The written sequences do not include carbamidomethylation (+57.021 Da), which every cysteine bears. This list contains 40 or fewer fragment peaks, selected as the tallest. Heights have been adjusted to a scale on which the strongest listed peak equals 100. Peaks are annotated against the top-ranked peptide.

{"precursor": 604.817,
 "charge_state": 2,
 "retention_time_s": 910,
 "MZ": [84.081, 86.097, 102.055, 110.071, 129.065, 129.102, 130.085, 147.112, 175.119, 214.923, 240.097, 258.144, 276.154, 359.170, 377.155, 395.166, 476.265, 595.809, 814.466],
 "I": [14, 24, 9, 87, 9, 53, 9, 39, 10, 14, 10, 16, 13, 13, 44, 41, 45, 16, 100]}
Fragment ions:
- y_1+ +K, 147.112
- y_2+ +E, 276.154
- y_4+ +TV, 476.265
- y_8+, 814.466
- b_3+ +EQH, 395.166
- y_1-H2O+, 129.102
- y_1-NH3+, 130.085
- y_2-H2O+, 258.144
- b_2-H2O+, 240.097
- b_3-H2O+, 377.155
- a_1+, 102.055
- p-H2O++, 595.809
- immonium K-NH3, 84.081
- immonium H, 110.071
Best match: EQHPAVATVEK 90%
Modified residues: none; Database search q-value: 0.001; Protein match: Apolipoprotein D (100118091, A0A7M7GC72); Protein's organism: Nasonia vitripennis

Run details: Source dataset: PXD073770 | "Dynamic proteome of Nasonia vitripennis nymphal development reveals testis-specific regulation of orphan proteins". The sample analysed here came from Nasonia vitripennis. Digestion protease: trypsin. The instrument in this experiment was Q Exactive HF.